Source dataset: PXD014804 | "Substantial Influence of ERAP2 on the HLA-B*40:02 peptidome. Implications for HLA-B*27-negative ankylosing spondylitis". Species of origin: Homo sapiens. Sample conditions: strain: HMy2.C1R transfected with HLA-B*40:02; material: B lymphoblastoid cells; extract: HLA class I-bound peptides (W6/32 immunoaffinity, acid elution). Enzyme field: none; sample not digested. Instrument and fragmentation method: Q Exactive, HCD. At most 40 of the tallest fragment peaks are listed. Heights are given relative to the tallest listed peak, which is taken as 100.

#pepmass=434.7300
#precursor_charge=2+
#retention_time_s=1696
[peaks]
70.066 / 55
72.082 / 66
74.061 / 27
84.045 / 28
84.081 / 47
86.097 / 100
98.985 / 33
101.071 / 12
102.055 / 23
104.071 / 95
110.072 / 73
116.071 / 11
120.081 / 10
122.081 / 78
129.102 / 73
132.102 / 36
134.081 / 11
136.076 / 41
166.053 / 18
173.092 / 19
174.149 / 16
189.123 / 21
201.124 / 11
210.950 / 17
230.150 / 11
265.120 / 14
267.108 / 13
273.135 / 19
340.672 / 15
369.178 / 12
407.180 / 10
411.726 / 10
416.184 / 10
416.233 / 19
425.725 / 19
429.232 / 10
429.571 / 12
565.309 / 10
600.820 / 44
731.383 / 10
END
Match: HEVAKDAV, probability 0.75
Observed mass: 867.445 Da
Fragment matches: 72.082 is imm. V; 84.045 is imm. E-H2O; 84.081 is imm. K-NH3; 102.055 is imm. E; 110.072 is imm. H; 189.123 is y2; 267.108 is b2; 340.672 is b6²⁺; 425.725 is p-H2O²⁺; 565.309 is b5